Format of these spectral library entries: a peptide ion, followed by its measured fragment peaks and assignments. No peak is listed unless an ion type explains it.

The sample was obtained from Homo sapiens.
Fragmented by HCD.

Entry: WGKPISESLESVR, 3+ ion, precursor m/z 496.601
159.092|284 (imm. W), 173.128|133 (IS-CO internal), 175.119|240 (y(1)), 183.149|185 (PI-CO internal), 186.124|64 (GK internal),
201.123|59 (IS internal), 211.144|73 (PI internal), 217.082|84 (SE internal), 355.176|180 (b(3)-NH3), 361.219|481 (y(3)),
427.219|61 (PISE internal), 452.229|70 (b(4)-NH3), 472.251|123 (y(4)-H2O), 490.262|1000 (y(4)), 490.924|159 (p-NH3+++),
558.799|184 (y(10)++), 565.313|70 (b(5)-NH3), 603.346|395 (y(5)), 651.357|97 (y(12)++), 652.351|59 (b(6)-NH3),
690.377|590 (y(6)), 819.419|144 (y(7)), 868.424|57 (b(8)-NH3), 885.446|105 (b(8)), 888.441|77 (y(8)-H2O),
906.452|300 (y(8)), 1116.590|164 (y(10))
Match probability: 99%

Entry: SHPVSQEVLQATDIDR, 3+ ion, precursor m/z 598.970
110.071|89 (imm. H), 175.119|411 (y(1)), 216.097|96 (SQ internal), 225.099|398 (b(2)), 242.150|258 (LQ internal),
290.146|92 (y(2)), 403.232|367 (y(3)), 432.714|93 (b(8)++), 518.261|389 (y(4)), 619.306|987 (y(5)),
672.333|204 (y(6)-H2O), 690.340|1000 (y(6)), 765.351|778 (b(7)), 800.385|195 (y(7)-H2O), 801.378|436 (y(7)-NH3),
818.400|715 (y(7)), 864.419|878 (b(8)), 931.487|275 (y(8)), 977.499|112 (b(9))
Match probability: 99%